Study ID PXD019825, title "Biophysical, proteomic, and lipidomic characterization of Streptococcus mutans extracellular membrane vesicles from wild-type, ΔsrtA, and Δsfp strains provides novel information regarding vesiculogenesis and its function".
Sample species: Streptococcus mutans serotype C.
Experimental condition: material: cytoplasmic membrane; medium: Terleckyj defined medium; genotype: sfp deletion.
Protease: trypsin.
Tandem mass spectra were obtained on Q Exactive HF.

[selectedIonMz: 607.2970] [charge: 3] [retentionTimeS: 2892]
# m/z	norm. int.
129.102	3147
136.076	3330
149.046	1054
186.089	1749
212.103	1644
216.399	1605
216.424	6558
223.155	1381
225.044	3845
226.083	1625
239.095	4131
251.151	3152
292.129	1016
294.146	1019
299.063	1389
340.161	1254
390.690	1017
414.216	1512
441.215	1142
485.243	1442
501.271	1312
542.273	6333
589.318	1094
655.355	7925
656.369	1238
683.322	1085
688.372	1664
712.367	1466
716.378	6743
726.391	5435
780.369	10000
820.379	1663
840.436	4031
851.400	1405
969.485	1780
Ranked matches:
1. HLYQLANEAPNQFM(ox)K, near certain, 99%
Explained intensity: 70% | Organism: Streptococcus mutans | Precursor neutral mass: 1818.869 Da | Order not shown by the fragments: H1-L2, N11-Q12, M14-K15
Interpreted peaks:
  129.102 y1-H2O
  136.076 imm. Y
  186.089 int. AN
  212.103 int. PN
  223.155 a2
  251.151 b2
  292.129 int. YQ
  294.146 y2
  340.161 int. PNQ
  390.690 y6(2+)
  414.216 b3
  441.215 y3
  485.243 b8(2+)
  542.273 b4
  655.355 b5
  683.322 y5
  716.378 y6-CH4SO
  726.391 b6
  780.369 y6
  840.436 b7
  851.400 y7
  969.485 b8